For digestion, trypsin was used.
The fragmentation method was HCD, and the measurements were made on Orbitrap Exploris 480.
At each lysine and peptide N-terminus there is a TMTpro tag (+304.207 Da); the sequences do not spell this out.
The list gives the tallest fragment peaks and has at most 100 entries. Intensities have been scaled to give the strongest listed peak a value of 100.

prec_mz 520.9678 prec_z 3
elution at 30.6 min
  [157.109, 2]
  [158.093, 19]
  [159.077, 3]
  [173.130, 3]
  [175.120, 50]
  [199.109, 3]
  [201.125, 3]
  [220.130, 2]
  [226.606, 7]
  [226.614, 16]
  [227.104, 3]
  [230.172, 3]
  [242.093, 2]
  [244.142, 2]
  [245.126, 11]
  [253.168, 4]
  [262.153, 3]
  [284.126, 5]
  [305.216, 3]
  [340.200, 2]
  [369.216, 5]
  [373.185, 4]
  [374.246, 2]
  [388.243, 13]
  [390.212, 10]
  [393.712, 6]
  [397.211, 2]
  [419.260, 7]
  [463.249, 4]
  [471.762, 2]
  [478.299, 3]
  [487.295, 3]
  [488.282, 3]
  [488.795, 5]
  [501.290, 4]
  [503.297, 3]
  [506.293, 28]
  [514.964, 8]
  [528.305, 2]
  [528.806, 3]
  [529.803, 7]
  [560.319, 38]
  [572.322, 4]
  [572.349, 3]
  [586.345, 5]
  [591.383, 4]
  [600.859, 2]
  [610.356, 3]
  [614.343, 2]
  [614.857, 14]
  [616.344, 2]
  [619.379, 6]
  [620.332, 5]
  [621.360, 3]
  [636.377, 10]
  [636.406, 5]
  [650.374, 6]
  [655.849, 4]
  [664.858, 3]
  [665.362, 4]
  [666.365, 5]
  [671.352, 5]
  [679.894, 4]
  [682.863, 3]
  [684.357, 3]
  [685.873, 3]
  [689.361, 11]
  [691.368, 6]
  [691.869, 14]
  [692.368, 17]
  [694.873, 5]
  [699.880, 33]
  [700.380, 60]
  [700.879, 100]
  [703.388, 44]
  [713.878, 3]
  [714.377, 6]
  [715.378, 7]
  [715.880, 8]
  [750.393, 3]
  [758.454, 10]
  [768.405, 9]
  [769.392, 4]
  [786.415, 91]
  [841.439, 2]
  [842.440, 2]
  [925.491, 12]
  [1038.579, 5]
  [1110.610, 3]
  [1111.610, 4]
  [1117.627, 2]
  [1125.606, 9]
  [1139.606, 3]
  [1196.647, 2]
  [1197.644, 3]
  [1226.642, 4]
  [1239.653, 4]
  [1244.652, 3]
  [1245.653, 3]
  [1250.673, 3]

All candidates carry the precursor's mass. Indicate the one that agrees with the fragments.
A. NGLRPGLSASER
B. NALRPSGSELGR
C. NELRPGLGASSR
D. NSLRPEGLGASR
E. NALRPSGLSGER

Option: D; peptide: NSLRPEGLGASR.

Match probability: 99%
Fragment matches:
175.120 y1
262.153 y2
390.212 y4
503.297 y5
560.319 y6
689.361 y7
786.415 y8
393.712 y8++
471.762 y9++
528.305 y10++
419.260 b1
506.293 b2
619.379 b3
388.243 b4++
501.290 b6++
529.803 b7++
586.345 b8++
614.857 b9++
650.374 b10++
157.109 y1-H2O
158.093 y1-NH3
244.142 y2-H2O
245.126 y2-NH3
373.185 y4-NH3
671.352 y7-H2O
768.405 y8-H2O
769.392 y8-NH3
925.491 y9-NH3
463.249 y9-NH3++
1038.579 y10-NH3
1125.606 y11-NH3
488.282 b2-H2O
758.454 b4-NH3
478.299 a2
591.383 a3
514.964 prec-H2O+++
159.077 int AS
173.130 int SL-CO
199.109 int PE-CO
201.125 int SL
227.104 int PE
284.126 int PEG
397.211 int PEGL
305.216 intact tag